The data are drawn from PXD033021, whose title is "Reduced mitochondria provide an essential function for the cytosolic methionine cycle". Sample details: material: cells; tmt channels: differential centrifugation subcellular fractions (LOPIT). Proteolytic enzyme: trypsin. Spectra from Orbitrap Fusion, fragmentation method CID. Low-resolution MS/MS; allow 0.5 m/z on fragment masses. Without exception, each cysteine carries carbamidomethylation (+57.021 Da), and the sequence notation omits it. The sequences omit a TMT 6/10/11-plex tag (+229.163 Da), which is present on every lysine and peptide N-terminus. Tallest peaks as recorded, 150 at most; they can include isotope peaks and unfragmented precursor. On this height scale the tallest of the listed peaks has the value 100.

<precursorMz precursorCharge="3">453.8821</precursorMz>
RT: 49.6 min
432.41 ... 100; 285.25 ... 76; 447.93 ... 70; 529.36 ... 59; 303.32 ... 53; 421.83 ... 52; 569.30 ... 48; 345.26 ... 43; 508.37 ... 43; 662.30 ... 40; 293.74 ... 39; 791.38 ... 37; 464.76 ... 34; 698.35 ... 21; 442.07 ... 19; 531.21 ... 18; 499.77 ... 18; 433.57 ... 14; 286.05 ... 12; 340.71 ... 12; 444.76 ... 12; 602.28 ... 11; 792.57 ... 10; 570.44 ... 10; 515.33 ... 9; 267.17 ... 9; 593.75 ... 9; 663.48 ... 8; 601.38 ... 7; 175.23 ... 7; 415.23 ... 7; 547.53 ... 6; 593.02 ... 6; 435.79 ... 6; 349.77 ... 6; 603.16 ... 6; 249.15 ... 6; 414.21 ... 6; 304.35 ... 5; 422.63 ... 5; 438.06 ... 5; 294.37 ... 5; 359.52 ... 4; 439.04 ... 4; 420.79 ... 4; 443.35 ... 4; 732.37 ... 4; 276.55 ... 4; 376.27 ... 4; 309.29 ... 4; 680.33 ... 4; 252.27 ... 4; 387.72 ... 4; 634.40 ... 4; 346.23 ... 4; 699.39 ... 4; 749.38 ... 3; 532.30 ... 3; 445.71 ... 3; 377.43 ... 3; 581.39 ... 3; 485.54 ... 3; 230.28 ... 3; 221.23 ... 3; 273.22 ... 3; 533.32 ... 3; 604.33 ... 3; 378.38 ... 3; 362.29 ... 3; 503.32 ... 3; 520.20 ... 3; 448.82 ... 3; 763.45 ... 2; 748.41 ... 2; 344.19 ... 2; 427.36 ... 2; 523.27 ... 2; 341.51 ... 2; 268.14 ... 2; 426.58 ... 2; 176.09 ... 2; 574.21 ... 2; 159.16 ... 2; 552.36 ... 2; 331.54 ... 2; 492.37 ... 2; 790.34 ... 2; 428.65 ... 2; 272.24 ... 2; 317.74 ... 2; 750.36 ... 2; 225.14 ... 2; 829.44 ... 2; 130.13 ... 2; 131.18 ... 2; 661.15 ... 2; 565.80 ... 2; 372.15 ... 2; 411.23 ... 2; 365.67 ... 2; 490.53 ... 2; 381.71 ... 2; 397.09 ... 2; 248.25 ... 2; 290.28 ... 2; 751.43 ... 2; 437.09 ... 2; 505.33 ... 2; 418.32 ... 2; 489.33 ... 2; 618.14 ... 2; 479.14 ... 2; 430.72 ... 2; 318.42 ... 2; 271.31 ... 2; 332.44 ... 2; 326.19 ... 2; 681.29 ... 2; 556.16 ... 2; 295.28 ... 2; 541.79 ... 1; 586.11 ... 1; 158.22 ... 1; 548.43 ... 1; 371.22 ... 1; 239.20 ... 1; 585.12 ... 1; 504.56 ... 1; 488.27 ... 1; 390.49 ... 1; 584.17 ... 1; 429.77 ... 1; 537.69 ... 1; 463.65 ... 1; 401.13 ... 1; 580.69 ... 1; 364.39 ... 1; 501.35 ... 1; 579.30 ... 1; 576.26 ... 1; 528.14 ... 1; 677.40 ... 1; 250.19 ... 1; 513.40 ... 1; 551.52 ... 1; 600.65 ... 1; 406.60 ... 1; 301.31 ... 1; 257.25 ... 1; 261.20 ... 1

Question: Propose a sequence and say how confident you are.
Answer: DWMEHEQR, 99%

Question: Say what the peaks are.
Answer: 175.23 is y1 | 303.32 is y2 | 432.41 is y3 | 569.30 is y4 | 285.25 is y4++ | 698.35 is y5 | 508.37 is y7++ | 345.26 is b1 | 531.21 is b2 | 662.30 is b3 | 791.38 is b4 | 464.76 is b5++ | 529.36 is b6++ | 593.75 is b7++ | 414.21 is y3-H2O | 340.71 is y5-H2O++ | 503.32 is a2 | 447.93 is precursor-H2O+++ | 159.16 is W immonium | 433.57 is y3 M+1 | 532.30 is b2 M+1 | 570.44 is y4 M+1 | 663.48 is b3 M+1 | 699.39 is y5 M+1 | 792.57 is b4 M+1